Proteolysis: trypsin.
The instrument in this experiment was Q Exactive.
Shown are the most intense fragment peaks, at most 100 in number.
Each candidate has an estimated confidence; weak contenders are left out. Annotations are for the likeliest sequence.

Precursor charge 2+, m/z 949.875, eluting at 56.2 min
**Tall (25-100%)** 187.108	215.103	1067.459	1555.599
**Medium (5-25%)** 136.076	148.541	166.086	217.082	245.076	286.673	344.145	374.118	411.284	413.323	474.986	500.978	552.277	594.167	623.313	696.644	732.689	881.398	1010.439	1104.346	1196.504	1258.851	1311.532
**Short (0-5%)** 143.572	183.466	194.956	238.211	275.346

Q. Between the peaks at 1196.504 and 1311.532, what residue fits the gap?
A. Peak-to-peak difference 115.028; matches aspartate (D), residue mass 115.027.

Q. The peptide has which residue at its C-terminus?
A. Residue: phenylalanine (F).

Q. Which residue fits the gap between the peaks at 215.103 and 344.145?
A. Gap 129.042: glutamate (E), residue mass 129.043.

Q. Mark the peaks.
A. 166.086 -> y_1 | 552.277 -> y_4 | 623.313 -> y_5 | 881.398 -> y_7 | 1010.439 -> y_8 | 1067.459 -> y_9 | 1196.504 -> y_10 | 1311.532 -> y_11 | 1555.599 -> y_13 | 215.103 -> b_2 | 344.145 -> b_3 | 187.108 -> a_2 | 217.082 -> int. ED-CO | 245.076 -> int. ED | 374.118 -> int. EDE

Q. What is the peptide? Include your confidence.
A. DVEDEDEGEEEARETF (99%)

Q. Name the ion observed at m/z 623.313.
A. m/z 623.313 is identified as y_5, representing the last 5 residues (ARETF), charge 1+.